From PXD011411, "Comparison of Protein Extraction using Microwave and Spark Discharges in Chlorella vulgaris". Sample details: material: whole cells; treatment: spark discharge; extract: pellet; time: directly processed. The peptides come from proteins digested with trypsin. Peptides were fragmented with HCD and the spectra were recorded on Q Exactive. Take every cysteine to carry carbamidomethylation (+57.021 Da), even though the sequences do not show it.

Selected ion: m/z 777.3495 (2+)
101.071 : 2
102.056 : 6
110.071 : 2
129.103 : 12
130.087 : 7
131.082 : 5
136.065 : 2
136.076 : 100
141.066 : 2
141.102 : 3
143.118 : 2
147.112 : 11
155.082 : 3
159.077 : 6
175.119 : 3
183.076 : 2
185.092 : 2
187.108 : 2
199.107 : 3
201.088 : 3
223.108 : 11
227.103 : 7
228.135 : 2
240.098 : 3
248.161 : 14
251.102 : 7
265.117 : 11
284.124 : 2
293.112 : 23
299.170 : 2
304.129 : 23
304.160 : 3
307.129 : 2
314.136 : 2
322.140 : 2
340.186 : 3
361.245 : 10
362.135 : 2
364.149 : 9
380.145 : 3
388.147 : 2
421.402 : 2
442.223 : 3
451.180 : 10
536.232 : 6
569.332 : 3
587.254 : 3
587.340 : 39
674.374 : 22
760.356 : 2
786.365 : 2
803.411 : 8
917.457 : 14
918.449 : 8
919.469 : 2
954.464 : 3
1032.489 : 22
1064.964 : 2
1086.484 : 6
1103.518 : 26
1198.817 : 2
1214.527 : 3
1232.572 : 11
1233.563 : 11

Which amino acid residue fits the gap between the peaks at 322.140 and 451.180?
For a gap of 129.040, the match is glutamate (E), with residue mass 129.043.

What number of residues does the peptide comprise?
14 residues in total.

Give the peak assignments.
147.112 [y1 +K]; 248.161 [y2 +T]; 361.245 [y3 +L]; 587.340 [y5 +PE]; 674.374 [y6 +S]; 803.411 [y7 +E]; 917.457 [y8 +N]; 1032.489 [y9 +D]; 1103.518 [y10 +A]; 1232.572 [y11 +E]; 159.077 [b2 +AS]; 322.140 [b3 +Y]; 451.180 [b4 +E]; 129.103 [y1-H2O]; 130.087 [y1-NH3]; 569.332 [y5-H2O]; 1086.484 [y10-NH3]; 141.066 [b2-H2O]; 304.129 [b3-H2O]; 131.082 [a2]; 183.076 [internal EA-H2O]; 185.092 [internal SP]; 199.107 [internal PE-CO]; 201.088 [internal EA]; 223.108 [internal SY-CO]; 227.103 [internal PE]; 251.102 [internal SY]; 265.117 [internal YE-CO]; 293.112 [internal YE]; 314.136 [internal ESP]; 340.186 [internal PEL]; 362.135 [internal SYE-H2O]; 364.149 [internal YEA]; 380.145 [internal SYE]; 102.056 [imm E]; 136.076 [imm Y]

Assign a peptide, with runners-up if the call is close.
ASYEADNESPELTK
Certainty: firm, 99%